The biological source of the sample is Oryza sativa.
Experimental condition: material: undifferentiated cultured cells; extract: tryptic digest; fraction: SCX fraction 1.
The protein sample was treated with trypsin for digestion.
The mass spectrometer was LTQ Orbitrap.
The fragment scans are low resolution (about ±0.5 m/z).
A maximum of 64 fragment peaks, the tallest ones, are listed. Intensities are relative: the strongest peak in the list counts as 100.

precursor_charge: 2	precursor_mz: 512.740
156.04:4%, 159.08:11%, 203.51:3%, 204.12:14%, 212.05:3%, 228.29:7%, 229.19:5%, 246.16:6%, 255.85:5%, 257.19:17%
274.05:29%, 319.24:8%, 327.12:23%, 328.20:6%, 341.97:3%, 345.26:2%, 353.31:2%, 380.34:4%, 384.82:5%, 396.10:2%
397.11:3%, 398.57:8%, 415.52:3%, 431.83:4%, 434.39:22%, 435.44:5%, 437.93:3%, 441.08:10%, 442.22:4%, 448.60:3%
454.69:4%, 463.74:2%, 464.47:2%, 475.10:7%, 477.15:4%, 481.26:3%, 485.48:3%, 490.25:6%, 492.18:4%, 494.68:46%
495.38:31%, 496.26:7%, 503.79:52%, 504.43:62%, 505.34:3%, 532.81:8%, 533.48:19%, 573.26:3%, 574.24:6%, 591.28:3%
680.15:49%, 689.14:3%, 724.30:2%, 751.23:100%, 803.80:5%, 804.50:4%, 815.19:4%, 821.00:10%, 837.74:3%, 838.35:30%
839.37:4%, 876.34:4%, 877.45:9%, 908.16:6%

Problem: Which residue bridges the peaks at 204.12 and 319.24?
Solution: The gap comes to 115.12. The residue that fits is aspartate (D), residue mass 115.03.

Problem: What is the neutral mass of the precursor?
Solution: Take the m/z, subtract 1.00728, multiply what remains by 2, and you get 1023.465 Da.

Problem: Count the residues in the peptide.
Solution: 9 residues long.

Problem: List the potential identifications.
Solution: WSAFVDDGK
Confidence: 0.99
Other possibilities: none close

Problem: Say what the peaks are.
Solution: 751.23 [y7]; 503.79 [precursor-H2O(2+)]; 680.15 [y6]; 838.35 [y8]; 274.05 [b2]; 327.12 [b3-H2O]; 434.39 [y4]; 533.48 [y5]; 204.12 [y2]; 319.24 [y3]; 246.16 [a2]; 435.44 [y4 isotope]; 492.18 [b4]; 839.37 [y8 isotope]; 591.28 [b5]; 573.26 [b5-H2O]

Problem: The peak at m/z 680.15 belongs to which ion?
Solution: For m/z 680.15, the assignment is y6: the last 6 residues (FVDDGK), charge 1+.